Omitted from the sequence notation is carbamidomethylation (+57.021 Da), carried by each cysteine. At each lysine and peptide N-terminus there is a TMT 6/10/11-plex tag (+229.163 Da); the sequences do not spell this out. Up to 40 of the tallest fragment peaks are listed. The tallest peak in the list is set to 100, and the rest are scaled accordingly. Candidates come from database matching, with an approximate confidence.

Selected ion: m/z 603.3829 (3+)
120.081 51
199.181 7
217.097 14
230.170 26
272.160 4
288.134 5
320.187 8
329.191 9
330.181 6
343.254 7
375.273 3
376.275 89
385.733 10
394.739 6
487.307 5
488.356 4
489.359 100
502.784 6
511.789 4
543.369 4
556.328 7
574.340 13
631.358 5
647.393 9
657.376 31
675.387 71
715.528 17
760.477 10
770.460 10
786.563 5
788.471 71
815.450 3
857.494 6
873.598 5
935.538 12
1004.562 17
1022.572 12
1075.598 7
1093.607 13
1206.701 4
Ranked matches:
- IGSSTLFSALLIK, 99%
PTMs: only the fixed ones; Molecular formula: C79[13C]8H148N16[15N]2O22; Mass error: +2.4 ppm; Explained intensity: 86%; From protein: X-ray repair cross-complementing protein 6 (XRCC6, P12956); Protein's organism: Homo sapiens; Measured neutral mass: 1807.127 Da
Assigned peaks:
mz,ion
489.36,y(2)
376.28,y(1)
675.39,b(5)
788.47,b(6)
120.08,immonium F
657.38,b(5)-18
230.17,tag ion
715.53,y(4)
1004.56,b(8)-18
574.34,b(4)
1093.61,b(9)
1022.57,b(8)
935.54,b(7)
760.48,a(6)
770.46,b(6)-18
647.39,a(5)
343.25,b(1)
1075.60,b(9)-18
556.33,b(4)-18
487.31,b(3)
786.56,y(5)
873.60,y(6)
272.16,internal-SAL
1206.70,b(10)

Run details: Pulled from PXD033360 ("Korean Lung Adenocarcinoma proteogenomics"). The sample was obtained from Homo sapiens. Recorded for this sample: material: lung tissue; clinical group: never-smoker lung adenocarcinoma without EGFR or ALK alteration; extract: tryptic peptides, high-pH reversed-phase fraction, global proteome; fraction: 10. Digested with trypsin. Run on Q Exactive, fragmented with HCD.